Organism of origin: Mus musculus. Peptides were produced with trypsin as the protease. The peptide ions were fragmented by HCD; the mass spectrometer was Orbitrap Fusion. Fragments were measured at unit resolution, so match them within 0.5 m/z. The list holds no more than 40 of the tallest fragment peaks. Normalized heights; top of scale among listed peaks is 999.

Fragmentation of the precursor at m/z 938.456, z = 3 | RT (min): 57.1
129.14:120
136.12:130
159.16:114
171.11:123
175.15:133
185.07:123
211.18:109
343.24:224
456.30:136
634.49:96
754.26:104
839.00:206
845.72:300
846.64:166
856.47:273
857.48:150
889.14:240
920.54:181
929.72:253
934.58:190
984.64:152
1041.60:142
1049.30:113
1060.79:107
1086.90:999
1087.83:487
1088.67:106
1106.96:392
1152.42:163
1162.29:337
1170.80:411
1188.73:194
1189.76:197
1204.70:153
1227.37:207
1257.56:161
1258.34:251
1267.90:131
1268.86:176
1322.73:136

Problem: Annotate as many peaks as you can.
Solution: 175.15 y1, 856.47 y7, 984.64 y8, 1041.60 y9, 1204.70 y10, 845.72 y14 2+, 1049.30 y17 2+, 1106.96 y18 2+, 1170.80 y19 2+, 1227.37 y20 2+, 159.16 b2, 1268.86 y21-H2O 2+, 343.24 b4-H2O, 456.30 b5-H2O, 136.12 imm(Y), 857.48 y7 13C

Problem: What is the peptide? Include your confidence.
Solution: SATTLQDEDYMLQIYGKPVYQGHR
Match confidence: 0.99

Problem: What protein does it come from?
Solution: Protein TALPID3 (Talpid3, E9PV87), residues 635 to 658; it is shared, with other genes numbering 1.